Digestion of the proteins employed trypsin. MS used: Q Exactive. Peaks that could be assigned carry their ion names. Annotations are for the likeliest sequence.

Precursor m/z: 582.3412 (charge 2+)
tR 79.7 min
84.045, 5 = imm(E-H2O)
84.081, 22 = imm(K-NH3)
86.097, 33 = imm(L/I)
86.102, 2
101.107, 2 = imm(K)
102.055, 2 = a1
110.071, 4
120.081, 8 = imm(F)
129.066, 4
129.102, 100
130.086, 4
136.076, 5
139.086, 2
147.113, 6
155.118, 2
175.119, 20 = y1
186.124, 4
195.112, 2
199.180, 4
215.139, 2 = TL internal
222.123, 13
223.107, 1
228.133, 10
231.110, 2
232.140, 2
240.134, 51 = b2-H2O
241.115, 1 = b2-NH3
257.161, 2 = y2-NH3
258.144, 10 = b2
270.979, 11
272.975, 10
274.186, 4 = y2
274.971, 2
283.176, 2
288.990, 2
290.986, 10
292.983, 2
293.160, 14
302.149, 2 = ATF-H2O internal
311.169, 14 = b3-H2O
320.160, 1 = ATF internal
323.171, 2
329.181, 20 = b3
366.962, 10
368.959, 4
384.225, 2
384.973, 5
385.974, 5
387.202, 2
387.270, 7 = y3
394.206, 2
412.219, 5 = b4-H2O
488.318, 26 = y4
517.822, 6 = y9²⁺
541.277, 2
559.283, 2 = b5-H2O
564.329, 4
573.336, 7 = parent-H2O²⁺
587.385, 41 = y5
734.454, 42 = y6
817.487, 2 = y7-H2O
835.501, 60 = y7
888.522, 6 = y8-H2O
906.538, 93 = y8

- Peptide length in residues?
  The peptide is 10 residues long.

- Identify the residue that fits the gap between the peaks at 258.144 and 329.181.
  Gap: 71.037 | Match: alanine (A) | Residue mass: 71.037

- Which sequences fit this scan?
  1) EKATFVTLVR, 0.99

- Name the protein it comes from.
  Alpha-1,2 mannosyltransferase KTR1 (KTR1, P27810), residues 71 to 80.

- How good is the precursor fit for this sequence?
  Theoretical m/z 582.3428; mass error -2.7 ppm.